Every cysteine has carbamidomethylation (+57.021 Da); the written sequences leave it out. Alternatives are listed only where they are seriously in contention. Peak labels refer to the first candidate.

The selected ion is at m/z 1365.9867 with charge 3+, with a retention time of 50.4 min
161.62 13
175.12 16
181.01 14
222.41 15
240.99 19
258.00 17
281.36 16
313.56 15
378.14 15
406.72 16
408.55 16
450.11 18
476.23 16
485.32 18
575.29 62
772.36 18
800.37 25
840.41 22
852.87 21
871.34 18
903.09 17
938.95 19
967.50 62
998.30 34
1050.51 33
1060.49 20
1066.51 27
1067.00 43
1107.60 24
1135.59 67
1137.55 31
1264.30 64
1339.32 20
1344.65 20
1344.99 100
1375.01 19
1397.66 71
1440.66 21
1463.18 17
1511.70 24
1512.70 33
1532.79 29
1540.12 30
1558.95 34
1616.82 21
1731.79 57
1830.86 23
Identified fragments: 175.12: y1 | 575.29: b5 | 800.37: y6 | 840.41: b16^2 | 967.50: b9 | 1050.51: y8 | 1066.51: y18^2 | 1067.00: y18^2 13C | 1107.60: a11 | 1135.59: b11 | 1137.55: y9 | 1344.65: precursor-CH4SO^3 | 1397.66: y11 | 1511.70: y12 | 1512.70: y12 13C | 1532.79: b15 | 1731.79: y14 | 1830.86: y15
Possible peptides:
1. RPSYAPPPTPAPATQM(ox)PSTPGFVGYNPYSHLAYNNYR	90%
PTMs: oxidation on M16 | Formula: C187H267N49O54S | Calculated mass: 4094.9374 Da | Mass error: +0.2 ppm | Share of listed intensity explained: 49% | Observed mass: 4094.938 Da | Order taken from the database: R1-A5, P6-T9, P10-A11, P12-Q15, P17-T19, P20-F22, G24-Y25, P27-Y28, H30-L31, A32-Y36

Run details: Sampled organism(s): Homo sapiens. Sample details: strain: JVM2; material: nuclear protein extract; genotype: BioID2-SOX11 fusion; treatment: doxycycline 0.1 ug/mL and biotin 50 uM; time: 24 h; extract: streptavidin pull-down of biotinylated proteins. Peptides were generated by digestion with trypsin. Precursors were fragmented using HCD; instrument: Orbitrap Fusion Lumos.